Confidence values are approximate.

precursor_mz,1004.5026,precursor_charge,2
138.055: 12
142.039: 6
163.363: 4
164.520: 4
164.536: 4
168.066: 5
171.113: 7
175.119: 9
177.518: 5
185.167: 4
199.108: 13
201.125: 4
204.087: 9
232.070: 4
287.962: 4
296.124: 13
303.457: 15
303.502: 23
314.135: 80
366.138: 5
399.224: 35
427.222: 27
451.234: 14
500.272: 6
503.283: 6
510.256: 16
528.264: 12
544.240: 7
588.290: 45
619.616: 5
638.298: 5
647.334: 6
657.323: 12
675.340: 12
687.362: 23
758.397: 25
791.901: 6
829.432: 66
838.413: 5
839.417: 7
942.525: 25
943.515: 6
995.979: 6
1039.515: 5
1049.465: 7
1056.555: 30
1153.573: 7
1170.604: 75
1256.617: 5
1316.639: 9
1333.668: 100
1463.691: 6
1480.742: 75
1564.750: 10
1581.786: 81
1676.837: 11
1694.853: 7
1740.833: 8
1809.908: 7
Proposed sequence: PTDITFYNNIAAVHFER [99%]
Modified residues: none | Mass error: +2.8 ppm | From protein: Stress-induced-phosphoprotein 1 (Stip1, Q9VPN5) | Peptide ends: one end was not made by the enzyme
Explained peaks:
138.055: 12 "none"
142.039: 6 "none"
163.363: 4 "none"
164.520: 4 "none"
164.536: 4 "none"
168.066: 5 "none"
171.113: 7 "a2"
175.119: 9 "y1"
177.518: 5 "none"
185.167: 4 "none"
199.108: 13 "b2"
201.125: 4 "none"
204.087: 9 "none"
232.070: 4 "none"
287.962: 4 "none"
296.124: 13 "b3-H2O"
303.457: 15 "none"
303.502: 23 "none"
314.135: 80 "b3"
366.138: 5 "none"
399.224: 35 "a4"
427.222: 27 "b4"
451.234: 14 "y3"
500.272: 6 "a5"
503.283: 6 "none"
510.256: 16 "b5-H2O"
528.264: 12 "b5"
544.240: 7 "none"
588.290: 45 "y4"
619.616: 5 "none"
638.298: 5 "none"
647.334: 6 "none"
657.323: 12 "b6-H2O"
675.340: 12 "b6"
687.362: 23 "y5"
758.397: 25 "y6"
791.901: 6 "none"
829.432: 66 "y7"
838.413: 5 "b7"
839.417: 7 "y14-NH3^2"
942.525: 25 "y8"
943.515: 6 "none"
995.979: 6 "p-NH3^2"
1039.515: 5 "y9-NH3"
1049.465: 7 "b9-NH3"
1056.555: 30 "y9"
1153.573: 7 "y10-NH3"
1170.604: 75 "y10"
1256.617: 5 "none"
1316.639: 9 "y11-NH3"
1333.668: 100 "y11"
1463.691: 6 "y12-NH3"
1480.742: 75 "y12"
1564.750: 10 "y13-NH3"
1581.786: 81 "y13"
1676.837: 11 "y14-H2O"
1694.853: 7 "y14"
1740.833: 8 "none"
1809.908: 7 "y15"

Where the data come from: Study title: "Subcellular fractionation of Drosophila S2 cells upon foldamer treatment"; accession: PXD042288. Sample species: Drosophila melanogaster. Sample conditions: material: cultured cells; medium: Schneider's Drosophila medium; time: 48 h. Digest: trypsin. Instrument and fragmentation method: Q Exactive HF, HCD.